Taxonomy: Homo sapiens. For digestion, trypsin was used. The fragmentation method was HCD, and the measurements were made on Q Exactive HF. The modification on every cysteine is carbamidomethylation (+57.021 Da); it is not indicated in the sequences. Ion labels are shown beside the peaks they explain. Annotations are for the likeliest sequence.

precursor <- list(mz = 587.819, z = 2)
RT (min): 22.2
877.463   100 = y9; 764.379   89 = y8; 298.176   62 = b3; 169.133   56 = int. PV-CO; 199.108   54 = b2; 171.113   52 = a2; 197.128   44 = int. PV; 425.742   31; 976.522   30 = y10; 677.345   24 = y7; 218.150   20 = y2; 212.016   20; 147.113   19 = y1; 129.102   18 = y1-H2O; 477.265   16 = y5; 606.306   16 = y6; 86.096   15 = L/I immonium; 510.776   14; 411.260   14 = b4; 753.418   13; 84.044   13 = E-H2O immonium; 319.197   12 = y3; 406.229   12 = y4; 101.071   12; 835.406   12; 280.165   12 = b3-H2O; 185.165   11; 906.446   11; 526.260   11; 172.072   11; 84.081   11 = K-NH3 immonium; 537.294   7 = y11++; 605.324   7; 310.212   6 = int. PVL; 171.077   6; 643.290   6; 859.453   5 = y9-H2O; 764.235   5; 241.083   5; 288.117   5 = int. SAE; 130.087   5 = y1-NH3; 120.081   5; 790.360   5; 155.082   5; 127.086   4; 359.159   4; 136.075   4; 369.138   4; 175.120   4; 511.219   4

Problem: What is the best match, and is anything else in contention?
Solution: TPVLSAEASTAK
Est. probability: 99%
Alternative assignments: n/a

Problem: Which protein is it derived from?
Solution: Tenascin (TNC, P24821), residues 1426 to 1437.

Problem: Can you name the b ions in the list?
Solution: b2, b3 and b4.

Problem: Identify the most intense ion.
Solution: The ion observed at m/z 877.463 is y9. It represents the last 9 residues (LSAEASTAK), charge 1+.

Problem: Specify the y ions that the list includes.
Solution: y1, y2, y3, y4, y5, y6, y7, y8, y9, y10 and y11.